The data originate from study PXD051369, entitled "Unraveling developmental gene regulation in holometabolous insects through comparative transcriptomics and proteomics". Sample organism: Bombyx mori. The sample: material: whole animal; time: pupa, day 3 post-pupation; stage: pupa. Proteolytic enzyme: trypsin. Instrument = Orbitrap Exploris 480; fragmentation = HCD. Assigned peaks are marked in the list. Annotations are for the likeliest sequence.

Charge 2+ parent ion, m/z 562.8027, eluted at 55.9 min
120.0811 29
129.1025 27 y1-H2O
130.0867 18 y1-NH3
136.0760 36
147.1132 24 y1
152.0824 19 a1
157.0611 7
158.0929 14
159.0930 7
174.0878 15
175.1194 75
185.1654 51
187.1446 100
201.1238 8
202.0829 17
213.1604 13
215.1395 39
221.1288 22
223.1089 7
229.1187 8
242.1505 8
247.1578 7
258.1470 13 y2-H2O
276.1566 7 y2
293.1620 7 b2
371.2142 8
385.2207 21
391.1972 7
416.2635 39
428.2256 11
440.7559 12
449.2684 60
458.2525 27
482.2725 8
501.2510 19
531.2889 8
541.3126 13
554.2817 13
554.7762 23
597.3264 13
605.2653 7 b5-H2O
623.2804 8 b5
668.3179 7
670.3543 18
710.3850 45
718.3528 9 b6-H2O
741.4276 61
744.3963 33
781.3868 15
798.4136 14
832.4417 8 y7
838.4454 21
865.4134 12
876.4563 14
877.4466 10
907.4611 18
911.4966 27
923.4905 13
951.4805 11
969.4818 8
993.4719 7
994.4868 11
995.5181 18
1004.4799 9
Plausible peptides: {"[+42.0106]-HLENSLIEK": "speculative, 35%"}
Precursor neutral mass: 1123.591 Da